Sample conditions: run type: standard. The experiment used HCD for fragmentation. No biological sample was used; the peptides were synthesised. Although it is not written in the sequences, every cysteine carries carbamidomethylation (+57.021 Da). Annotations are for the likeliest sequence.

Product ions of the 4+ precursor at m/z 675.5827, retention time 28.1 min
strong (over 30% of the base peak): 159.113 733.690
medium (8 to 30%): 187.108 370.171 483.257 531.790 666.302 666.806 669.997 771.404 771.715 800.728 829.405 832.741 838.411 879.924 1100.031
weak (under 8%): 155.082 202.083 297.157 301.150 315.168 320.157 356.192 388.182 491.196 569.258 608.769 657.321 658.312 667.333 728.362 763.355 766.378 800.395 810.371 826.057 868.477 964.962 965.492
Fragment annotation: 868.48 = y8, 483.26 = y9 2+, 531.79 = y10 2+, 1100.03 = y21 2+, 733.69 = y21 3+, 800.40 = y23 3+, 838.41 = y24 3+, 187.11 = b2, 301.15 = b3, 388.18 = b4, 964.96 = b19 2+, 370.17 = b4-H2O, 810.37 = b16-H2O 2+, 159.11 = a2, 202.08 = internal NS, 297.16 = internal NSI-H2O, 315.17 = internal NSI, 800.73 = y23 3+ isotope
Possible identities:
- SVNSIPAACHDNGRASPPPPPAFPSR (confidence 90%)
Modifications: only the fixed ones
Calculated mass: 2698.3034 Da
Precursor mass error: -0.6 ppm
Share of listed intensity explained: 65%
Cleavages seen: 8 of 25
Observed mass: 2698.302 Da